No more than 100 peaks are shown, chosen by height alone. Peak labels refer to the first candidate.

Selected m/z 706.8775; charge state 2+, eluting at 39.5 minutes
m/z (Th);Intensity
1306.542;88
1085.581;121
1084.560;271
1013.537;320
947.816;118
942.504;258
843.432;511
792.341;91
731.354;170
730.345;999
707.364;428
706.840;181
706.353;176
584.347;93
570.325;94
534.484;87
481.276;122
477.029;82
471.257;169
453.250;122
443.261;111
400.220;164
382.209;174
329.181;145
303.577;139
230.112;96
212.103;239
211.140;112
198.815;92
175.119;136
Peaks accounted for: y1 at 175.119 | y8 at 730.345 | y9 at 843.432 | y10 at 942.504 | y11 at 1013.537 | b3 at 230.112 | b4 at 329.181 | b5 at 400.220 | b6 at 471.257 | b7 at 570.325 | b3-H2O at 212.103 | b5-H2O at 382.209 | b6-H2O at 453.250 | a6 at 443.261 | y8 isotope at 731.354
Leading candidate: ASAVAAVLPAGGSGER
How sure: 90%
Elemental formula: C59H101N19O21 | Calculated mass: 1411.7419 Da | Error: -1.1 ppm | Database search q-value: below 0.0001 | Protein's organism: Bos taurus | Precursor neutral mass: 1411.740 Da | Order not shown by the fragments: A1-A3, P9-E15

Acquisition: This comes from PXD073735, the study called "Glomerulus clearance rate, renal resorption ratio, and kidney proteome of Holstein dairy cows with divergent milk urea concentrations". Organism of origin: Bos taurus. Enzyme used for proteolysis: trypsin. Data were collected on Q Exactive HF.